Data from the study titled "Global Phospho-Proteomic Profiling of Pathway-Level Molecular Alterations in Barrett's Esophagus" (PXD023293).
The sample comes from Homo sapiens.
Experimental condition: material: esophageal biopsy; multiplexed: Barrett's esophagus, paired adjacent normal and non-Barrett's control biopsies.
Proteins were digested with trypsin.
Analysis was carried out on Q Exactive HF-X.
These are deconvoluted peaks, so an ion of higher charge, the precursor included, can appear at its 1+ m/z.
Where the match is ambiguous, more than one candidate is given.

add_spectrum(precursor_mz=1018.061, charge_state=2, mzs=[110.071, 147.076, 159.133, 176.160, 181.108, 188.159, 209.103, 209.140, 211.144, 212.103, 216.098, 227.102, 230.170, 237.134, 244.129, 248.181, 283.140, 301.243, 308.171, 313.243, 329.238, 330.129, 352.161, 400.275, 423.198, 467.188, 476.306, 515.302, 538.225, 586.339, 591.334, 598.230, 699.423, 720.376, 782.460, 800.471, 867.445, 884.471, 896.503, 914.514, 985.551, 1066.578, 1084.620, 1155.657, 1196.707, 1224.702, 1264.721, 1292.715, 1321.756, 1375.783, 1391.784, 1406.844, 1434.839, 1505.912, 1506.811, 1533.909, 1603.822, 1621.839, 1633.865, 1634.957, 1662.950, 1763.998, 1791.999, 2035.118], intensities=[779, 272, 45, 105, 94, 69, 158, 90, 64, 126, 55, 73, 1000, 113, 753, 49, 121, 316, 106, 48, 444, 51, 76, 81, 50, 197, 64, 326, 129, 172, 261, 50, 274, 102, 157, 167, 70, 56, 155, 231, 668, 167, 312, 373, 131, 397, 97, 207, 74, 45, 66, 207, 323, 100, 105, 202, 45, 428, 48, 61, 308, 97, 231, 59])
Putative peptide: (tmt)-VFDEFK(tmt)PLVEEPQ
Conf.: firm
Modified residues: a TMT 6/10/11-plex tag on the N-terminus and a TMT 6/10/11-plex tag on K6; Formula: C90[13C]8H149N17[15N]2O27; Bond coverage: 12 of 12; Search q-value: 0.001; From protein: Albumin (ALB, P02768); Protein's organism: Homo sapiens; Peptide ends: one end was not made by the enzyme; Order taken from the database: none
Interpreted peaks:
y1: 147.076
y2-NH3: 227.102
whole tag: 230.170
y2: 244.129
a1: 301.243
b1: 329.238
b2: 476.306
b3: 591.334
b4: 720.376
b5: 867.445
b11^2: 896.503
a6: 1196.707
b6: 1224.702
b7: 1321.756
a8: 1406.844
b8: 1434.839
a9: 1505.912
b9: 1533.909
a10: 1634.957
b10: 1662.950
a11: 1763.998
b11: 1791.999
p: 2035.118